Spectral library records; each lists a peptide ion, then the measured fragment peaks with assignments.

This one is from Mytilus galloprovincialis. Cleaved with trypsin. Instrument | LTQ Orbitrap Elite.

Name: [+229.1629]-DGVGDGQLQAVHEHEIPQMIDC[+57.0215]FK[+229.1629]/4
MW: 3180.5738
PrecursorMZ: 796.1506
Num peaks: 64
101.071 12 imm(Q)
102.055 8 imm(E)
110.071 19 imm(H)
115.087 14
136.076 38
175.119 9
188.160 8
193.098 10
198.124 15
217.138 8
226.118 40
227.726 8
230.170 58 tag ion
248.182 11
253.242 62
255.261 79
257.255 84
259.262 9
261.269 94
267.109 13
345.198 15 b1
357.159 9 int PQM
376.275 50 y1
501.287 17 b3
523.343 32 y2
533.212 10 int HEHE
558.308 17 b4
561.356 16
605.385 24
673.336 25 b5
676.381 40
683.373 55 y3
724.355 8
747.378 10
762.176 8
798.403 100 y4
805.422 18
808.920 8
830.419 8 a7
858.413 68 b7
883.474 49
906.477 15
911.489 49 y5
940.496 8
971.501 16 b8
1007.528 15
1013.526 8
1042.521 22 y6
1099.553 21 b9
1118.696 9
1153.563 15 b10-NH3
1160.580 11
1170.589 38 b10
1172.570 12
1173.594 9
1218.599 15
1220.286 9
1261.153 9
1269.660 54 b11
1382.142 9
1415.948 10
1438.430 11
1644.638 13
1699.183 11
Reliability: firm, 99%

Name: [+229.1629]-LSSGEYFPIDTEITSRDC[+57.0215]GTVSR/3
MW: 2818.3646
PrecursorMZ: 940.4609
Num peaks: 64
120.081 37 imm(F)
136.076 33 imm(Y)
158.092 6 y1-NH3
175.119 30 y1
183.149 11
188.159 6
230.170 61 tag ion
231.097 5 int TE
253.242 41
257.255 77
261.268 49
262.151 5 y2
315.259 13 a1
326.171 15 int PID
343.255 17 b1
351.310 5
361.134 7 int SSGE
403.163 6
430.285 12 b2
517.318 10 b3
524.197 5
556.258 6 int PIDTE
574.338 6 b4
626.311 5 y11²⁺
675.389 15 a5
679.318 44 y6
703.382 85 b5
794.343 13 y7
838.449 21 a6
863.837 5
866.444 100 b6
985.518 24 a7
1013.512 90 b7
1020.435 7
1077.469 6
1080.497 5
1121.498 42 y10-NH3
1151.863 5
1185.043 5
1234.575 13 y11-NH3
1239.550 6
1325.584 8
1331.630 6
1332.617 9
1338.663 10
1363.628 5 y12-NH3
1376.794 6
1414.360 5
1419.646 6
1464.679 22 y13-NH3
1465.665 14
1482.707 5
1514.109 5
1555.697 6
1561.666 9
1579.701 20 y14-NH3
1650.753 9
1693.763 8
1721.848 7
1746.808 13
1773.263 6
1789.825 53 y16-NH3
1836.384 6
1898.004 7
Reliability: firm, 99%